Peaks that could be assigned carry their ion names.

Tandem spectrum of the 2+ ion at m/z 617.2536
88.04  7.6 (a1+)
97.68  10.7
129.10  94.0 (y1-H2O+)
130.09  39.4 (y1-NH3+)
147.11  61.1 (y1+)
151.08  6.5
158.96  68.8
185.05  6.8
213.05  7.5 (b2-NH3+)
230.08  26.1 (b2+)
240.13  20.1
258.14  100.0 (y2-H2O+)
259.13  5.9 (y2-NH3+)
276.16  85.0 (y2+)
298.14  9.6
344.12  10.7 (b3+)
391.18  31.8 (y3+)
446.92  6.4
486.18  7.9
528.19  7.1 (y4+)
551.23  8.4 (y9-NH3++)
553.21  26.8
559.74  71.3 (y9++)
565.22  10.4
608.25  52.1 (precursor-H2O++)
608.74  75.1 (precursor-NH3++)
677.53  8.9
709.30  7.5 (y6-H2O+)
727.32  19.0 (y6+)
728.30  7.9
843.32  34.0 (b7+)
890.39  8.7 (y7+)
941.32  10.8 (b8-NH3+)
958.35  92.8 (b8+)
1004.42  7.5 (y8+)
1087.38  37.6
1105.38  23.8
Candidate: DNNYAKDDEK + a sodium ion in place of a proton (+21.982 Da) (site open)
Conf.: 0.90
Runners-up: none found
Precursor neutral mass: 1232.493 Da

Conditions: The origin of the sample is Arabidopsis thaliana. Sample details: material: seedling nuclei; time: 10 days old; treatment: GFP immunoprecipitation; extract: anti-GFP pull-down of cross-linked nuclear extract. Digestion protease: trypsin. The instrument was Q Exactive, and the fragmentation method was HCD.